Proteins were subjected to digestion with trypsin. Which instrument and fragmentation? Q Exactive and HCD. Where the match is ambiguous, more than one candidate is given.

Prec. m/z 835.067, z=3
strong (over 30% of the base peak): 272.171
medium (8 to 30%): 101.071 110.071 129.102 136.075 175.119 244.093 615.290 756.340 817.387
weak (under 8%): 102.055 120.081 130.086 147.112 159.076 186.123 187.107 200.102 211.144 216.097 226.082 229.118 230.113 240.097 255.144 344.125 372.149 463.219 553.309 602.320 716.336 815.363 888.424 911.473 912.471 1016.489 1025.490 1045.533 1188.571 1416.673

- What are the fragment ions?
  101.071 Q immonium; 102.055 E immonium; 136.075 Y immonium; 175.119 y1; 200.102 internal AQ; 211.144 internal PL; 216.097 a2; 226.082 b2-H2O; 229.118 internal LD; 230.113 internal QT; 244.093 b2; 255.144 y2-NH3; 272.171 y2; 344.125 internal PMD; 372.149 b3; 463.219 internal YLDA; 602.320 internal PLYLD; 615.290 y5; 716.336 y6; 815.363 b7; 817.387 y7; 888.424 y8; 1016.489 y9; 1025.490 b9; 1188.571 b10; 1416.673 b12

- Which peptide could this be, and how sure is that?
  NEQTEGRPLYLDAQATTPMDPR (very strong, 99%)

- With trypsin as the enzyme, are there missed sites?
  Count: 0.

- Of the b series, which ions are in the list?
  b2, b3, b7, b9, b10 and b12.

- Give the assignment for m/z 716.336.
  The ion at m/z 716.336 is y6, corresponding to the last 6 residues (TPMDPR), charge 1+.

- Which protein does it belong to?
  Cysteine desulfurase, mitochondrial (Nfs1, Q9VKD3), residues 56 to 77; the same sequence is also encoded elsewhere (other genes: 1).